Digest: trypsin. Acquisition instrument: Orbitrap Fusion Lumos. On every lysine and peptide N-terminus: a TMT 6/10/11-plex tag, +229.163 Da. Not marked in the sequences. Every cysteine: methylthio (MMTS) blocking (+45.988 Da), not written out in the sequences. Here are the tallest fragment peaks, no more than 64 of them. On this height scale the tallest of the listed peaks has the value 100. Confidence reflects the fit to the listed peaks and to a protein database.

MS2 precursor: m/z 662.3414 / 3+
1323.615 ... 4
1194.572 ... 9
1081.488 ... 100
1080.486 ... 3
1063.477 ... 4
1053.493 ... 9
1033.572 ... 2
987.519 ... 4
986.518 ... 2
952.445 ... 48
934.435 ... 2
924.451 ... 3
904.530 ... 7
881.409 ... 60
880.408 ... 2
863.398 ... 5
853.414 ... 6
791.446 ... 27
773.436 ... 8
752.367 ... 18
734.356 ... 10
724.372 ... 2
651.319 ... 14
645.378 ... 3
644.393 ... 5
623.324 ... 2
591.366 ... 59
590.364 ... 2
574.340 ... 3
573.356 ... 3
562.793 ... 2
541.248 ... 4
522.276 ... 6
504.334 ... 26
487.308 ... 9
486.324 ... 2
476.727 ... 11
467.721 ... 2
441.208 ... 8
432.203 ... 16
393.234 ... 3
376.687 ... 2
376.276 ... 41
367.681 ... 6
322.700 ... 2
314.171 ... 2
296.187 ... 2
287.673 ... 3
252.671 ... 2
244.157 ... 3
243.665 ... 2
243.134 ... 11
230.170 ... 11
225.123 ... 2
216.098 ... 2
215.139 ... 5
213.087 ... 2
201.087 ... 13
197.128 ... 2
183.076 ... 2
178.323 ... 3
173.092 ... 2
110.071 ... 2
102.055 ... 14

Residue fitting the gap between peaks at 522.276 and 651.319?
Observed difference: 129.043. Matching residue: glutamate (E). Residue mass: 129.043.

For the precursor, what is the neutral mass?
Multiplying (m/z − 1.00728) by 3 gives a neutral mass of 1984.002 Da.

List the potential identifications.
1. YEETQ[Deamidated]AELEASQK	firm

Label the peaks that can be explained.
* 102.055 = imm(E)
* 173.092 = Q[Deamidated]A-CO internal
* 201.087 = Q[Deamidated]A internal
* 215.139 = EL-CO internal
* 216.098 = SQ internal
* 225.123 = EL-H2O internal
* 230.170 = whole tag
* 243.134 = EL internal
* 244.157 = y2-NH3(2+)
* 252.671 = y2(2+)
* 287.673 = y3-NH3(2+)
* 296.187 = y3(2+)
* 314.171 = AEL internal
* 322.700 = y4-H2O(2+)
* 376.276 = y1
* 393.234 = b1
* 486.324 = y2-H2O
* 487.308 = y2-NH3
* 504.334 = y2
* 522.276 = b2
* 573.356 = y3-H2O
* 574.340 = y3-NH3
* 591.366 = y3
* 623.324 = a3
* 644.393 = y4-H2O
* 645.378 = y4-NH3
* 651.319 = b3
* 724.372 = a4
* 734.356 = b4-H2O
* 752.367 = b4
* 773.436 = y5-H2O
* 791.446 = y5
* 853.414 = a5
* 863.398 = b5-H2O
* 881.409 = b5
* 904.530 = y6
* 924.451 = a6
* 934.435 = b6-H2O
* 952.445 = b6
* 1033.572 = y7
* 1053.493 = a7
* 1063.477 = b7-H2O
* 1081.488 = b7
* 1194.572 = b8
* 1323.615 = b9

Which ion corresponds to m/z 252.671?
You are looking at y2(2+) at m/z 252.671, which corresponds to the last 2 residues (QK), charge 2+.